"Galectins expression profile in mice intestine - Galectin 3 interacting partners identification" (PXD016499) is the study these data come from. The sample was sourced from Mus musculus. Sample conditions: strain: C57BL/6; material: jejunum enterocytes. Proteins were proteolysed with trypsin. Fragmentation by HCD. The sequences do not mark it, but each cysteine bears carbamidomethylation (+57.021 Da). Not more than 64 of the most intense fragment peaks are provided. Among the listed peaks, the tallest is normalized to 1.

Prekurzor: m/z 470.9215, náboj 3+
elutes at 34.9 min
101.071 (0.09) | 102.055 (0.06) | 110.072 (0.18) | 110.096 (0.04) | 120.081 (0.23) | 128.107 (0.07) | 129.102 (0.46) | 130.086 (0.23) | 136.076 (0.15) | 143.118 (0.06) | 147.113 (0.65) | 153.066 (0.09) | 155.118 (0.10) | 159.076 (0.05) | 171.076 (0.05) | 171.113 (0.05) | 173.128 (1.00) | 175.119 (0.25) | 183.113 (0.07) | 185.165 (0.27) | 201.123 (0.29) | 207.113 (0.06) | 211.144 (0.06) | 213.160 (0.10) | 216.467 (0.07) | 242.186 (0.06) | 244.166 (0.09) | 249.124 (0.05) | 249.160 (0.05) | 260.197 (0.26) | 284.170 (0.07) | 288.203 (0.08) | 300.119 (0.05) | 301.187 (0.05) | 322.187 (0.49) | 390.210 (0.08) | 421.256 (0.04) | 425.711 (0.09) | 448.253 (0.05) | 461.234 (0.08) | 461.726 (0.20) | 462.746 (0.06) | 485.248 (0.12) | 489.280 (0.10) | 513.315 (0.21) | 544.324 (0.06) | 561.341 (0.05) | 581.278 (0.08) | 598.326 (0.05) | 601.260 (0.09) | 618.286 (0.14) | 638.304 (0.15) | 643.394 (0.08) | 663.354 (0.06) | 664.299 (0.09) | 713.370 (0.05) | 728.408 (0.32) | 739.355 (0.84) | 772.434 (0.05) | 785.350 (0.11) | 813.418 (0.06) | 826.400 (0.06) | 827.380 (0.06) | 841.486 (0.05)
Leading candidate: RAQEIN[+0.9840]HLFGPK
Confidence: 0.98
Other possibilities: none in contention
Mods: deamidation on N6 | Chemical formula: C63H99N19O18 | Calculated monoisotopic mass: 1409.7415 Da | Precursor error: +0.8 ppm | Matched intensity: 26% | Bonds covered: 8 of 11 | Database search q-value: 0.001 | Protein: Aspartoacylase (Aspa, Q8R3P0) | Protein positions: 91-102 | Taxon: Mus musculus
Annotation: y1 at 147.113; y1-18 at 129.102; y1-17 at 130.086; imm F at 120.081; imm H at 110.072; b4 at 485.248; b7^2 at 425.711; y2 at 244.166; imm Q at 101.071; imm E at 102.055; y7 at 813.418; y5 at 561.341; b6 at 713.370; b5 at 598.326; y4 at 448.253; y3 at 301.187